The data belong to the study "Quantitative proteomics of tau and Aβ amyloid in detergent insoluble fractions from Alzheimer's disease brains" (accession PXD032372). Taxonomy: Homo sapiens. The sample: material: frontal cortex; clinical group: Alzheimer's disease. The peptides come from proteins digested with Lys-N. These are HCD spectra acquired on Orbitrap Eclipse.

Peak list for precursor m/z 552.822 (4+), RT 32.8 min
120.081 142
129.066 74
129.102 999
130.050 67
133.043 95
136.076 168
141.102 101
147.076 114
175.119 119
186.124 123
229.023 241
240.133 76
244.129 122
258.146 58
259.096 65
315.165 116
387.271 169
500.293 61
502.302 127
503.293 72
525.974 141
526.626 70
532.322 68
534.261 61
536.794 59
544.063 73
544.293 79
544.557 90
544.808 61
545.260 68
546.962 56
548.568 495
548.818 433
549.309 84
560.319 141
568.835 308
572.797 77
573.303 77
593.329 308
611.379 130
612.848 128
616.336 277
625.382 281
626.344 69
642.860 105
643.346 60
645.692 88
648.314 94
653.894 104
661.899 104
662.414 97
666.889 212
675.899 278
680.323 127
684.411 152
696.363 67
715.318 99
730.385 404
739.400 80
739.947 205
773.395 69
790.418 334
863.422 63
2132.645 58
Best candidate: KQGPRTRVAAAITKNNDLVR
Chance of being right: 90%
Competing matches: none
Chemical formula: C93H166N34O28; Monoisotopic mass: 2207.2611 Da; Intensity explained: 39%; Backbone bonds with an ion: 9 of 19; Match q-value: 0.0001; Species: Homo sapiens; Precursor neutral mass: 2207.259 Da; Order not shown by the fragments: K1-A11
Explained peaks:
120.081 142 b2-H2O++
129.066 74 ?
129.102 999 ?
130.050 67 ?
133.043 95 ?
136.076 168 ?
141.102 101 ?
147.076 114 ?
175.119 119 y1
186.124 123 ?
229.023 241 ?
240.133 76 b2-NH3
244.129 122 ?
258.146 58 ?
259.096 65 ?
315.165 116 ?
387.271 169 y3
500.293 61 ?
502.302 127 y4
503.293 72 ?
525.974 141 ?
526.626 70 ?
532.322 68 ?
534.261 61 ?
536.794 59 ?
544.063 73 ?
544.293 79 ?
544.557 90 ?
544.808 61 ?
545.260 68 ?
546.962 56 ?
548.568 495 prec-NH3++++
548.818 433 prec-NH3++++ isotope
549.309 84 ?
560.319 141 b11-NH3++
568.835 308 b11++
572.797 77 ?
573.303 77 ?
593.329 308 ?
611.379 130 ?
612.848 128 ?
616.336 277 y5
625.382 281 b12++
626.344 69 ?
642.860 105 ?
643.346 60 ?
645.692 88 b18+++
648.314 94 ?
653.894 104 ?
661.899 104 ?
662.414 97 ?
666.889 212 b13-H2O++
675.899 278 b13++
680.323 127 ?
684.411 152 ?
696.363 67 ?
715.318 99 ?
730.385 404 y6
739.400 80 ?
739.947 205 b14++
773.395 69 ?
790.418 334 ?
863.422 63 ?
2132.645 58 ?